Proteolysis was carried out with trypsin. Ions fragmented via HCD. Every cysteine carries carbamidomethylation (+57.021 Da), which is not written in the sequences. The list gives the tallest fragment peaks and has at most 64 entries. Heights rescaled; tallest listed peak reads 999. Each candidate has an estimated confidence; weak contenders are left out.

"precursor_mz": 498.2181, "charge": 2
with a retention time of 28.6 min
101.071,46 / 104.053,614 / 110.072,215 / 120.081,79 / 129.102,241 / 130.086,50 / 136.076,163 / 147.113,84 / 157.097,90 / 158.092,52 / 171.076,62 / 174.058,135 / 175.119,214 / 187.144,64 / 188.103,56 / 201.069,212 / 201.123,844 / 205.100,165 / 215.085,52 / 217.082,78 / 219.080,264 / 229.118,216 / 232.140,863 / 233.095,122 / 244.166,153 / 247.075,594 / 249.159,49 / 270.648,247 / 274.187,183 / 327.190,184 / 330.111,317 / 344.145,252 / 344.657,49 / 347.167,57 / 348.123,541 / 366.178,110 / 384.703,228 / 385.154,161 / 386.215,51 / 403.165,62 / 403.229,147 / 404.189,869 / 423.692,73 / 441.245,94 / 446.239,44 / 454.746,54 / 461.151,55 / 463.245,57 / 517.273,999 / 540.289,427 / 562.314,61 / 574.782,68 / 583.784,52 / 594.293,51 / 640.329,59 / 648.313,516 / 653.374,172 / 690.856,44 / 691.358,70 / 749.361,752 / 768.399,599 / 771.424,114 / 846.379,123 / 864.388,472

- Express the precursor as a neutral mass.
  Taking the proton mass 1.00728 off the m/z and then multiplying by 2 gives 994.422 Da.

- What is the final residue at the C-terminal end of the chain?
  Residue: arginine (R).

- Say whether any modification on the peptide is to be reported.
  Nope.

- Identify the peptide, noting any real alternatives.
  MDTMIGDGR
Estimated confidence: high, 99%

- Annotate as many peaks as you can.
  104.053 immonium M
158.092 y(1)-NH3
175.119 y(1)
205.100 int TM-CO
215.085 int TM-H2O
217.082 int DT
219.080 a(2)
232.140 y(2)
233.095 int TM
247.075 b(2)
330.111 b(3)-H2O
347.167 y(3)
348.123 b(3)
366.178 y(7)-H2O^2
404.189 y(4)
423.692 y(8)-H2O^2
461.151 b(4)-H2O
517.273 y(5)
648.313 y(6)
749.361 y(7)
846.379 y(8)-H2O
864.388 y(8)

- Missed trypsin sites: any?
  Missed cleavages: none.

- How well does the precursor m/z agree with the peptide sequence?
  By calculation the m/z is 498.2179, which means an error of +0.4 ppm.

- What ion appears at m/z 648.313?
  The peak at m/z 648.313 is y(6): the last 6 residues (MIGDGR), charge 1+.